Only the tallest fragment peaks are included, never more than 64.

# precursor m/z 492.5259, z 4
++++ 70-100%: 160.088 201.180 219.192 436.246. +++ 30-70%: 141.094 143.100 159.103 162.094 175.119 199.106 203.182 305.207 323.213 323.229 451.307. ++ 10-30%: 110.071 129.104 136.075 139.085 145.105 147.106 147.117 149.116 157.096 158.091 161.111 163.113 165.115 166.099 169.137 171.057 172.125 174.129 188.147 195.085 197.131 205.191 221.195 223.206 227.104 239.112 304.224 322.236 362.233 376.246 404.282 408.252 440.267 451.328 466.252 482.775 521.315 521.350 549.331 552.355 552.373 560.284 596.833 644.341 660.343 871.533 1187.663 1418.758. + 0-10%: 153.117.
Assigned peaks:
- 175.119: y1
- 482.775: y5^2
- 596.833: y7^2
- 1418.758: y9
- 436.246: b1
- 549.331: b2
- 158.091: y1-NH3
- 408.252: a1
- 521.350: a2
Top candidate: [iTRAQ8plex]-MLPEIDQNK[iTRAQ8plex]DR (90%)
PTMs: an iTRAQ 8-plex tag on the N-terminus and an iTRAQ 8-plex tag on K9
Elemental formula: C70[13C]14H143N23[15N]2O26S
Monoisotopic mass: 1966.0767 Da
Precursor error: -1.1 ppm
Intensity explained: 15%
Backbone bonds with an ion: 5 of 10
Protein: Eukaryotic translation initiation factor 4 gamma 2 (Eif4g2, Q62448)
Location: 703-713
Organism: Mus musculus
Neutral mass: 1966.074 Da

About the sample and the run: Sample species: Mus musculus. Sample details: material: cultured fibroblast cells; time: 24 h treatment; medium: DMEM with 10% fetal bovine serum; mixed in run: normal NIH-3T3 and Ras-transformed NIH-3T3 cells treated with vehicle (DMSO), geldanamycin, PU-H71 or pochoxime A. The digestion used trypsin. The peptides were measured on TripleTOF 5600.